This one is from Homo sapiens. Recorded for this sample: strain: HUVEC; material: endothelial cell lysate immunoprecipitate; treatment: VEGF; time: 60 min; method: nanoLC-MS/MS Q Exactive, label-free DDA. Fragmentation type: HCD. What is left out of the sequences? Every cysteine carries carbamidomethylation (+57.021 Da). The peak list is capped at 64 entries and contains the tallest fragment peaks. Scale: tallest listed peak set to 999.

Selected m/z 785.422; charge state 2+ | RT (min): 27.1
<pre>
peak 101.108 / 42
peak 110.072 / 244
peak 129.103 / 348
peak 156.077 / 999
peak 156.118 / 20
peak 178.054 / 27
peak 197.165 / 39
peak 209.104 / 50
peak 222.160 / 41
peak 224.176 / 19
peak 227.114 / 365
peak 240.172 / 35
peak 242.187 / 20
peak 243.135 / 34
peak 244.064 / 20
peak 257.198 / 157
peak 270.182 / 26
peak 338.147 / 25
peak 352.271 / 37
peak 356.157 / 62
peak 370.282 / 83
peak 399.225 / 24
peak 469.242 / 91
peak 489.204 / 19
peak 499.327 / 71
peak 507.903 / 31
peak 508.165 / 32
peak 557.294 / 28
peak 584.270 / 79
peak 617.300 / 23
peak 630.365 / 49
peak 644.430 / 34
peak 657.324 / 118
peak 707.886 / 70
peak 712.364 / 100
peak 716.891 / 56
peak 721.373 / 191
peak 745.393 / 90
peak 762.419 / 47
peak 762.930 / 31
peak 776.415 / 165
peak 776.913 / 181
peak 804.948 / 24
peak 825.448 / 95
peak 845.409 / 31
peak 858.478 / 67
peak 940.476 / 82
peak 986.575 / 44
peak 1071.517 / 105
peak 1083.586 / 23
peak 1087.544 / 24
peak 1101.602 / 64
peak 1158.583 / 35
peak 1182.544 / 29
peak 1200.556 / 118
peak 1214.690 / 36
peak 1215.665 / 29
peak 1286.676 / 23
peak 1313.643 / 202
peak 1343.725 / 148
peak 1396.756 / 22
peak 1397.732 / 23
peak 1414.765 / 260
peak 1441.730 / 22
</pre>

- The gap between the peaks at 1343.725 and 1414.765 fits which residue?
  The interval measures 71.040 and matches alanine (A), residue mass 71.037.

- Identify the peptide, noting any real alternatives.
  * KKLEMDLKDLEAH - secure, 99%

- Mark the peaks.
  156.077 -> y1; 227.114 -> y2; 356.157 -> y3; 469.242 -> y4; 584.270 -> y5; 712.364 -> y6; 825.448 -> y7; 940.476 -> y8; 1071.517 -> y9; 1200.556 -> y10; 1313.643 -> y11; 657.324 -> y11^2+; 1441.730 -> y12; 721.373 -> y12^2+; 257.198 -> b2; 370.282 -> b3; 499.327 -> b4; 630.365 -> b5; 745.393 -> b6; 858.478 -> b7; 986.575 -> b8; 1101.602 -> b9; 1214.690 -> b10; 1343.725 -> b11; 1414.765 -> b12; 707.886 -> b12^2+; 209.104 -> y2-H2O; 338.147 -> y3-H2O; 1182.544 -> y10-H2O; 240.172 -> b2-NH3; 352.271 -> b3-H2O; 1083.586 -> b9-H2O; 1396.756 -> b12-H2O; 1397.732 -> b12-NH3; 101.108 -> a1; 776.415 -> parent-H2O^2+; 776.913 -> parent-NH3^2+; 242.187 -> KL internal; 243.135 -> LE internal; 489.204 -> LEMD internal; 110.072 -> imm. H

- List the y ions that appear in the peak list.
  y1, y2, y3, y4, y5, y6, y7, y8, y9, y10, y11 and y12.

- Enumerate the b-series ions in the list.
  b2, b3, b4, b5, b6, b7, b8, b9, b10, b11 and b12.